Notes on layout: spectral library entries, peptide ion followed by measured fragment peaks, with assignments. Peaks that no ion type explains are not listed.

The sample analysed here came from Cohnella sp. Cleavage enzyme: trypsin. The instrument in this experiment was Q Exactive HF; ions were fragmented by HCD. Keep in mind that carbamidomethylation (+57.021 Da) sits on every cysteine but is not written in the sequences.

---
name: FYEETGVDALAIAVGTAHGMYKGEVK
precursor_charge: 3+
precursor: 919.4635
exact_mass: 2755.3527
mz_values: [102.056, 104.054, 110.072, 120.081, 129.103, 136.076, 147.113, 246.183, 259.093, 283.145, 293.116, 311.139, 343.165, 371.195, 422.159, 432.249, 440.183, 541.228, 569.227, 670.277, 724.378, 780.916, 816.430, 872.980, 908.483, 966.007, 1015.543, 1035.524, 1044.058, 1048.526, 1094.576, 1119.578, 1150.097, 1150.597, 1159.105, 1214.617, 1220.621, 1223.627, 1277.631, 1305.641, 1376.705, 1447.724, 1560.819, 1631.854]
intensity_values: [0.106, 0.053, 0.082, 0.448, 0.124, 0.521, 0.136, 0.052, 0.116, 1.000, 0.108, 0.545, 0.067, 0.048, 0.087, 0.092, 0.196, 0.052, 0.080, 0.049, 0.092, 0.102, 0.183, 0.062, 0.141, 0.347, 0.143, 0.048, 0.402, 0.111, 0.362, 0.064, 0.076, 0.117, 0.216, 0.126, 0.083, 0.319, 0.261, 0.072, 0.144, 0.185, 0.075, 0.071]
annotation: ["imm. E", "imm. M", "imm. H", "imm. F", "y1-H2O", "imm. Y", "y1", "y2", "int(EE)", "a2", "int(YE)", "b2", "int(GVDA)", "int(DALA)", "int(YEE)", "y4", "b3", "a4", "b4", "b5", "y14²⁺", "y15²⁺", "y16²⁺", "y17²⁺", "y18²⁺", "y19²⁺", "y20²⁺", "y21-NH3²⁺", "y21²⁺", "y9", "y22²⁺", "y10", "y23-H2O²⁺", "y23-NH3²⁺", "y23²⁺", "y24-H2O²⁺", "y11", "y24²⁺", "y12", "b25²⁺", "y13", "y14", "y15", "y16"]
Assignment confidence: almost certain, 99%

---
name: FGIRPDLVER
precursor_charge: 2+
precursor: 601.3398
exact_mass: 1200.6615
mz_values: [102.056, 112.088, 120.081, 158.093, 175.120, 205.100, 287.135, 474.284, 516.315, 592.827, 686.363, 728.396, 799.440, 898.520, 1027.559]
intensity_values: [0.254, 0.094, 0.576, 0.129, 1.000, 0.100, 0.117, 0.174, 0.529, 0.611, 0.510, 0.450, 0.122, 0.165, 0.408]
annotation: ["imm. E", "imm. R-NH3", "imm. F", "y1-NH3", "y1", "b2", "y2-NH3", "b4", "y4", "precursor-NH3²⁺", "b6", "y6", "b7", "b8", "b9"]
Assignment confidence: almost certain, 98%

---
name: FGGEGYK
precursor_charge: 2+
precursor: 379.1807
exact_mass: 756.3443
mz_values: [102.055, 120.081, 129.103, 130.086, 136.076, 147.113, 177.103, 187.072, 205.098, 301.115, 310.177, 367.197, 553.264, 610.284]
intensity_values: [0.114, 1.000, 0.188, 0.077, 0.071, 0.113, 0.061, 0.030, 0.052, 0.024, 0.030, 0.066, 0.098, 0.494]
annotation: ["imm. E", "imm. F", "y1-H2O", "y1-NH3", "imm. Y", "y1", "a2", "int(GE)", "b2", "int(GGEG)", "y2", "y3", "y5", "y6"]
Assignment confidence: almost certain, 98%